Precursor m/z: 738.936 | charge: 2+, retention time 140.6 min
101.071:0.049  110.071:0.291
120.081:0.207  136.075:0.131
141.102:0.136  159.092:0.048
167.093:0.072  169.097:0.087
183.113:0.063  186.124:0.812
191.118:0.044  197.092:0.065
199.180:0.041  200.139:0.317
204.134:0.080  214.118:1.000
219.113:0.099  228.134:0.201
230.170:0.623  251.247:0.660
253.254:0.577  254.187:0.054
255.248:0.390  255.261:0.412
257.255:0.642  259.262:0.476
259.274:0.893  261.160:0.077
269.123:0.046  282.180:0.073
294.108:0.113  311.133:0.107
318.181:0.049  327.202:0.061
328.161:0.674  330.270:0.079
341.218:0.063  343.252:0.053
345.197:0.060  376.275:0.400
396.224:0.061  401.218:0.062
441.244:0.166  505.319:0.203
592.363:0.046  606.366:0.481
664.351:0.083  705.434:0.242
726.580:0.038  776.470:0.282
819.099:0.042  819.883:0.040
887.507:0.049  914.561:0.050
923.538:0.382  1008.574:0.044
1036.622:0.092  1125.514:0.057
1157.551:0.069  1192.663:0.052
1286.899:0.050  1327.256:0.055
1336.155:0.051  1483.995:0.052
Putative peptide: NVNLIFAVTEK[+229.1629] (prob. 99%)
PTMs: a TMT 6/10/11-plex tag on K11
Elemental formula: C65[13C]4H114N15[15N]O19
Calculated monoisotopic mass: 1475.8551 Da
Bonds covered: 9 of 10
Protein: Integrin beta (MGAL_10B081460, A0A8B6DS00)
Position in protein: 329-339
Protein's organism: Mytilus galloprovincialis
Measured neutral mass: 1475.857 Da
Interpreted peaks: 120.081 -> immonium F | 186.124 -> a_2 | 197.092 -> b_2-NH3 | 214.118 -> b_2 | 230.170 -> intact tag | 311.133 -> b_3-NH3 | 318.181 -> internal FAV | 327.202 -> internal VNL | 328.161 -> b_3 | 341.218 -> internal NLI | 376.275 -> y_1 | 441.244 -> b_4 | 505.319 -> y_2 | 606.366 -> y_3 | 705.434 -> y_4 | 776.470 -> y_5 | 923.538 -> y_6 | 1036.622 -> y_7

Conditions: The sample is from Mytilus galloprovincialis. Experimental condition: run type: fraction series; material: hemocytes; tmt mix: 5 control and 5 Vibrio splendidus infected pools; fraction: high pH fraction 5. Peptides were produced with trypsin as the protease. The spectra were recorded on LTQ Orbitrap Elite.